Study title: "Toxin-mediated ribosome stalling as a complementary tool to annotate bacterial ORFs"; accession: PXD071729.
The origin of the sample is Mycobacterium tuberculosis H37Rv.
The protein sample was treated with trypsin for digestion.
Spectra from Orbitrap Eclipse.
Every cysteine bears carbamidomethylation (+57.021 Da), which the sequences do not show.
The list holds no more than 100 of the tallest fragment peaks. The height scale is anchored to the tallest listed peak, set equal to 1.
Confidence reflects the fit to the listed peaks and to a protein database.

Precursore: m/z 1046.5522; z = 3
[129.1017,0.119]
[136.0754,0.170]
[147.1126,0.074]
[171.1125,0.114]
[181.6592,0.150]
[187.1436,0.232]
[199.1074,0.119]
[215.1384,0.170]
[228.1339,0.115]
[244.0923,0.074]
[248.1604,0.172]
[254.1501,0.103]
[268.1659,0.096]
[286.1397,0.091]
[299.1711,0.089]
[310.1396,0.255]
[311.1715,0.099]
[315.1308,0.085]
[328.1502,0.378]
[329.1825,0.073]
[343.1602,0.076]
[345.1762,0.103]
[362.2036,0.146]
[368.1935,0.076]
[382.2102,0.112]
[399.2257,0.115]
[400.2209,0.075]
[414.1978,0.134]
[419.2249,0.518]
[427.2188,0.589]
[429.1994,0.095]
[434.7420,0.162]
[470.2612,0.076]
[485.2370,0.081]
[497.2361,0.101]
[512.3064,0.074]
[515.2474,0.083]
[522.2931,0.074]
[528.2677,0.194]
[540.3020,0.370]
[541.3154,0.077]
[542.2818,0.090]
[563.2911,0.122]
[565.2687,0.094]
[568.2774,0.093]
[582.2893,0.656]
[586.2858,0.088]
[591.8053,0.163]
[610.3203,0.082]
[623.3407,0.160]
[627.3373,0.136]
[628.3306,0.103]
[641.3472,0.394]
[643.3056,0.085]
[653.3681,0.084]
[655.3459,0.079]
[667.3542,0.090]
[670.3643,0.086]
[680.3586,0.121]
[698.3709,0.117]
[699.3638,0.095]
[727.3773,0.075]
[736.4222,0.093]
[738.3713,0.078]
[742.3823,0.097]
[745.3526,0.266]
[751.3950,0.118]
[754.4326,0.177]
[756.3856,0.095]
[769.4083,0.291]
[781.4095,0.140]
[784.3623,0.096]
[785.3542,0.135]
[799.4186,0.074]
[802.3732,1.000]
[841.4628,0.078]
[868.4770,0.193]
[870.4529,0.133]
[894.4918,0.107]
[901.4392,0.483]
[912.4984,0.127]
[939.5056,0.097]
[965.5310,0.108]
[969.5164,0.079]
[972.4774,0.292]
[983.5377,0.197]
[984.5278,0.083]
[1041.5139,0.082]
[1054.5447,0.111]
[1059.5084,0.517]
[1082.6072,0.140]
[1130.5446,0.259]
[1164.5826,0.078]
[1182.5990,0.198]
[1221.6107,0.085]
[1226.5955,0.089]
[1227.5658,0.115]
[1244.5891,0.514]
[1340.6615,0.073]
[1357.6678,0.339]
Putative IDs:
  ITPTEVLSAAVADAGVATLINASAVGYYGNTK - firm, 99%
PTMs: none
Chemical formula: C139H225N35O47
Calculated mass: 3136.6292 Da
Cleavages seen: 21 of 31
Protein match: Epimerase family protein Rv2216 (Rv2216, P9WGP7)
Residues: 90-121
Order taken from the database: I1-T2, P3-E5, A12-L19
Peak labels: y7 (802.3732) | y5 (582.2893) | int PTEV (427.2188) | y4 (419.2249) | y10 (1059.5084) | y12 (1244.5891) | y8 (901.4392) | b6 (641.3472) | int PTE (328.1502) | int PTEVL (540.3020) | y13 (1357.6678) | y9 (972.4774) | y6 (745.3526) | y11 (1130.5446) | int PTE-H2O (310.1396) | a2 (187.1436) | b10 (983.5377) | b7 (754.4326) | y2 (248.1604) | b2 (215.1384) | immonium Y (136.0754) | b6-H2O (623.3407) | y3 (362.2036) | b11 (1082.6072) | int PTEVLS (627.3373) | b9 (912.4984) | y1-H2O (129.1017) | int TP (199.1074) | y12-NH3 (1227.5658) | int IN (228.1339) | int AV (171.1125) | b10-H2O (965.5310) | b9-H2O (894.4918) | y3-NH3 (345.1762) | y7-H2O (784.3623) | int TPTE (429.1994) | b7-H2O (736.4222) | int VAD (286.1397) | b5 (542.2818) | int INA (299.1711) | int ADAG (315.1308) | b8 (841.4628) | int DAGV (343.1602) | y1 (147.1126) | int DAG (244.0923) | int SAAV (329.1825)